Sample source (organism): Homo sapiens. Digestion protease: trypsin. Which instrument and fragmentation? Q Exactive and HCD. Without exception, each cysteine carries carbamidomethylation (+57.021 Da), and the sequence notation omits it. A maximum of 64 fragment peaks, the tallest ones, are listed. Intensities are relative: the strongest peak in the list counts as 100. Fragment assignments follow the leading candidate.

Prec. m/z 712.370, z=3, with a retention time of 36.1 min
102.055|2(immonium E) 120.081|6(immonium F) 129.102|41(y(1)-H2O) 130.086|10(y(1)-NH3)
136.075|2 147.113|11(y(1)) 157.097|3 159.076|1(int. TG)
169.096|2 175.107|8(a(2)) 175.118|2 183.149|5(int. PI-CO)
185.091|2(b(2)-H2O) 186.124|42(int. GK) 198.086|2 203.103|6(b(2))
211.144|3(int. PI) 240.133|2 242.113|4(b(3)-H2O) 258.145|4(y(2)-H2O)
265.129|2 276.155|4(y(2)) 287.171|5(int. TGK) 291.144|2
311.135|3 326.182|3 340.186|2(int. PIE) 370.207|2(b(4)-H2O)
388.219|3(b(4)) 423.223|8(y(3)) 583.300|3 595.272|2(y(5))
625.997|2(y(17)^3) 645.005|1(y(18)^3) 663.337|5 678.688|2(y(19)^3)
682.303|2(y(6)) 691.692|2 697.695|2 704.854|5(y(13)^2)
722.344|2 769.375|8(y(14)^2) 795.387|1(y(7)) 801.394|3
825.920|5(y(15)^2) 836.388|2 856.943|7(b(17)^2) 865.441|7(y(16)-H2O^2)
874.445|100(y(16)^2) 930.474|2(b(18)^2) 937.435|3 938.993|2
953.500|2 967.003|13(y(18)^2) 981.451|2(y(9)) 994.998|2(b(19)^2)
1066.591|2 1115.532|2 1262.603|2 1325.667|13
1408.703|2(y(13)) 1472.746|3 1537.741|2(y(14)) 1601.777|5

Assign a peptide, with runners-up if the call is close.
* TTGKPIEASIRGELSGDFEK	firm, 99%